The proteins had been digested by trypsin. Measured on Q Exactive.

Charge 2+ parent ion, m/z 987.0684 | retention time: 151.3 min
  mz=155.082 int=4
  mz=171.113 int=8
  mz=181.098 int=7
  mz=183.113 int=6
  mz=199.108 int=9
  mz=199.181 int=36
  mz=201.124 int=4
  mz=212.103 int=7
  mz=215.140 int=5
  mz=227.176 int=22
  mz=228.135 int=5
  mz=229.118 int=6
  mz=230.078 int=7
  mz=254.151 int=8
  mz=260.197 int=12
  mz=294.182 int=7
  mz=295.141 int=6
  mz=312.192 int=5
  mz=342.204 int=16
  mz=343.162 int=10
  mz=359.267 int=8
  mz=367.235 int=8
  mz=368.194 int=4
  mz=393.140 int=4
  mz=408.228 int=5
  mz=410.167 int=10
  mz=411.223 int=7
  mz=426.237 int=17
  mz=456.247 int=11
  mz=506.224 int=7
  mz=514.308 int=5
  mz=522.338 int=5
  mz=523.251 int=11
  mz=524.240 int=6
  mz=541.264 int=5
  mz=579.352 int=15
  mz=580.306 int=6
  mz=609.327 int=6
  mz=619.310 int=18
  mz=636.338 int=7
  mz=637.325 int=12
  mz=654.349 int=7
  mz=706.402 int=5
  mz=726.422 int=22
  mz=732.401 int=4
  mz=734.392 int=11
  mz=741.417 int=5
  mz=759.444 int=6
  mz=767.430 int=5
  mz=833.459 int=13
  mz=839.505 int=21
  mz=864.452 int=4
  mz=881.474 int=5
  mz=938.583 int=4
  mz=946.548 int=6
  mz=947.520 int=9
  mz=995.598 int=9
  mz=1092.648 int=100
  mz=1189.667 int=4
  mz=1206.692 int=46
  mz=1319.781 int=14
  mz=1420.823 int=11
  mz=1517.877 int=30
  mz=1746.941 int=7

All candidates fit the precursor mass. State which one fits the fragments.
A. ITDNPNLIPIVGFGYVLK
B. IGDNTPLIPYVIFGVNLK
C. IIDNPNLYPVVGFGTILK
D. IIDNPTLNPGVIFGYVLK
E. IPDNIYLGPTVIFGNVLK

Candidate D. Match counts for b and y ions: 10 for A, 2 for B, 8 for C, 20 for D and 3 for E.

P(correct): 99%
What each peak is: [(1092.648, "y10"), (1206.692, "y11"), (199.181, "a2"), (1517.877, "y14"), (726.422, "y6"), (227.176, "b2"), (839.505, "y7"), (426.237, "NPTL internal"), (342.204, "b3"), (579.352, "y5"), (1319.781, "y12"), (637.325, "b6-NH3"), (260.197, "y2"), (456.247, "b4"), (1420.823, "y13"), (343.162, "IDN internal"), (995.598, "y9"), (199.108, "PT internal"), (359.267, "y3"), (367.235, "PGVI internal"), (254.151, "PGV internal"), (171.113, "PT-CO internal"), (636.338, "b6-H2O"), (212.103, "NP internal"), (1746.941, "y16"), (654.349, "b6"), (181.098, "PT-H2O internal"), (294.182, "PTL-H2O internal"), (230.078, "DN internal"), (229.118, "ID internal"), (759.444, "y14++"), (312.192, "PTL internal"), (767.430, "b7"), (228.135, "LN internal"), (881.474, "b8"), (215.140, "TL internal"), (864.452, "b8-NH3"), (155.082, "PG internal"), (201.124, "ID-CO internal"), (368.194, "NPGV internal"), (1189.667, "y11-NH3"), (938.583, "y8")]